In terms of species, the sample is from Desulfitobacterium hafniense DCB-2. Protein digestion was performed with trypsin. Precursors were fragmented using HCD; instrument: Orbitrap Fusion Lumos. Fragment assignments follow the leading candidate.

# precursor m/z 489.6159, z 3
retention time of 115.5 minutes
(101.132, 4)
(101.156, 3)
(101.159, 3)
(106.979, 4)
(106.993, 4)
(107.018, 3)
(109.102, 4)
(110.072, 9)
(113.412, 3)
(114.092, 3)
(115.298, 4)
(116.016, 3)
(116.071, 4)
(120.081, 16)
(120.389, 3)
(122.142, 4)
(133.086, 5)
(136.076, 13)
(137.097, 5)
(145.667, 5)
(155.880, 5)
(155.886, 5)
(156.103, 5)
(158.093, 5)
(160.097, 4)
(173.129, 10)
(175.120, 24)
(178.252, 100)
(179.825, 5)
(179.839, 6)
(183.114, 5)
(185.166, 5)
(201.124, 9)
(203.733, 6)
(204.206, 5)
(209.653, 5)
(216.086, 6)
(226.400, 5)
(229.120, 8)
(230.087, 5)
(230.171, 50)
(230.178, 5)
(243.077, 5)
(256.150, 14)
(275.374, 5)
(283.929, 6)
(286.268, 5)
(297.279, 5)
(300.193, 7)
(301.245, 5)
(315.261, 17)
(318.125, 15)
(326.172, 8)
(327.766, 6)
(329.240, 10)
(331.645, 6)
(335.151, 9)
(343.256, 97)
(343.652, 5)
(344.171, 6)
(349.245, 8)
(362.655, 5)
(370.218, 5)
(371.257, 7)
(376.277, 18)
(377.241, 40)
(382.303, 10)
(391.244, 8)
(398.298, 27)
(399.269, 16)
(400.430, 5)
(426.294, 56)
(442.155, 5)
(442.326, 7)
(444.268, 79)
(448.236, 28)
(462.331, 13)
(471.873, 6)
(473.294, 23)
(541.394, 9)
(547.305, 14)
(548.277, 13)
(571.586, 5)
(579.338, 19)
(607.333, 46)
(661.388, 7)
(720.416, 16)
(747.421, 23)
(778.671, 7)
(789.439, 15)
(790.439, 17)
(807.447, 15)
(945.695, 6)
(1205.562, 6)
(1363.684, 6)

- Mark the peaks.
  136.076 (imm. Y), 158.093 (y1-NH3+), 175.120 (y1+), 230.171 (intact tag), 300.193 (int(SLV)), 301.245 (a1+), 318.125 (y2-NH3+), 329.240 (b1+), 335.151 (y2+), 444.268 (b2+), 448.236 (y3+), 547.305 (y4+), 579.338 (a3+), 607.333 (b3+), 720.416 (b4+), 747.421 (y6+), 789.439 (b5-H2O+), 807.447 (b5+)

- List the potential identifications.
  - [+229.1629]-VDYLSLVLC[+57.0215]R	0.99